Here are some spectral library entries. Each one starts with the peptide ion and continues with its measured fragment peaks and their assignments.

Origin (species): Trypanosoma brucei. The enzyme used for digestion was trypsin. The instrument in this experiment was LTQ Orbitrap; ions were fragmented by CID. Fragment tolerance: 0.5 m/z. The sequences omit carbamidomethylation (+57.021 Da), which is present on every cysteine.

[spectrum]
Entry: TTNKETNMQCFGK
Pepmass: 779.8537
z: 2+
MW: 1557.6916
     Ion m/z      rel_int        label
      511.44           31           y4
      556.49           18        b5-18
      574.45           21           b5
      621.41           14        y5-18
      622.25           20
      639.54           16           y5
      662.37           39
      670.72           23
      675.47           14           b6
      678.94           58        y11^2
      679.58           18
      727.75           13
      732.25           23
      734.41           18
      741.05           21
      747.94           24
      749.22           72
      753.23           49
      753.96           25
      756.06           14
      757.88           18
      758.50           44
      759.35           21
      761.57           73
      762.49           89
      763.67           38
      767.61           84
      768.50           29
      770.53           65           y6
      771.27          100       p-18^2
      772.11           25
      884.49           20           y7
      920.30           20
      985.56           86           y8
      986.53           19   y8 isotope
     1004.17           16
     1048.33           20
     1114.55           59           y9
     1115.52           20   y9 isotope
     1339.17           14
Match confidence: confident

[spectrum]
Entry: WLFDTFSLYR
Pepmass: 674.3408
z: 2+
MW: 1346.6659
     Ion m/z      rel_int        label
      272.29           12           a2
      300.31            9           b2
      451.42           11           y3
      537.52            7
      538.48           19           y4
      564.58           10
      581.41            8         y9^2
      593.34            9
      603.36           10
      605.90           13
      611.22            7
      614.38           13
      615.69            8
      628.35           13
      629.30           15
      630.62           21
      637.34            9
      638.67           14
      639.47            8
      642.97           13
      643.70           11
      645.74           12
      646.67            8
      651.25           10
      655.57           58
      656.33          100
      657.23           43
      659.03           44
      662.25           12
      663.20            8
      664.71           40
      665.67           18
      786.49           14           y6
      821.89            7
      825.31            7
      875.34           10
      901.53           19           y7
     1030.62            8        y8-18
     1048.53           74           y8
     1200.37           11
Match confidence: confident

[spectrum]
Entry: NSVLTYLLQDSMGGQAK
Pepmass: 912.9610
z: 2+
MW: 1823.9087
     Ion m/z      rel_int        label
      393.30           26
      591.54           27           y6
      659.53           23
      678.47           33     y7 or b6
      692.35           40
      793.04           23
      793.76           25           y8
      805.59           22
      830.84           30
      845.94           32
      854.70           27
      861.75           30
      864.16           22
      871.61           28
      876.59           45
      880.30           23
      881.13           22
      885.85           48
      886.73           64
      887.64           46
      891.67           24
      894.24           82
      894.89          100
      895.53           63
      896.85           29
      977.82           22
     1034.66           58          y10
     1132.16           27
     1147.23           51
     1147.97           31   y11 or b10
     1250.41           32
     1310.53           23          y12
     1333.51           31
     1347.45           50
     1365.24           23
     1422.44           37
     1431.53           38
     1432.52           32
     1607.27           34
     1678.53           39
Match confidence: confident

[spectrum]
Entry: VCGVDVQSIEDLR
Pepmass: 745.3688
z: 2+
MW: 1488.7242
     Ion m/z      rel_int        label
      226.24           10
      260.02           18           b2
      288.30           32           y2
      317.14           18           b3
      388.28           21           a4
      403.32           22           y3
      416.23           25           b4
      432.41           12
      513.31           11        b5-18
      531.26           26           b5
      532.43           49           y4
      602.32           14           a6
      612.06           10
      630.21           42           b6
      645.52           13           y5
      695.87           20        y12^2
      696.51           14
      726.18           21
      727.35           26
      728.17           19
      731.95           11
      732.57           76           y6
      733.68           20   y6 isotope
      734.88           15
      736.65           11       p-18^2
      843.49           12        y7-17
      860.63           78           y7
      861.52           29   y7 isotope
      940.53           11        b9-18
      958.36           10           b9
      959.50           53           y8
      960.80           11
     1074.71          100           y9
     1075.66           39   y9 isotope
     1087.36           14          b10
     1202.50           62          b11
     1203.44           12  b11 isotope
     1230.67           95          y11
     1231.71           34  y11 isotope
     1315.42           20          b12
Match confidence: confident

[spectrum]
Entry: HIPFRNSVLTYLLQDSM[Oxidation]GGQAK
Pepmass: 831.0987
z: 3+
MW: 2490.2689
     Ion m/z      rel_int        label
      656.09           10     b11-18^2
      665.12           10        b11^2
      694.44           15           y7
      721.50           39        b12^2
      723.36           40
      724.04           85
      766.94            7
      778.05           49        b13^2
      778.73           13
      783.25           12
      785.58            7        y21^3
      786.58           14
      794.95            7
      798.51           11
      799.50            6
      800.52           18
      801.71            6
      803.85            7
      809.45           30           y8
      810.29            8   y8 isotope
      812.69           22
      813.60           20
      818.94           11
      890.40            9
      899.49           15        b15^2
      900.16            7
      920.49            8        y9-17
      937.68           23           y9
      943.10            6        b16^2
     1007.86            9
     1016.53           21        b17^2
     1045.42            8        b18^2
     1050.37           13          y10
     1050.99            7
     1073.72            9        b19^2
     1111.99            8
     1112.77           18
     1121.33          100        y20^2
     1137.86           32        b20^2
     1173.39           44        b21^2
Match confidence: confident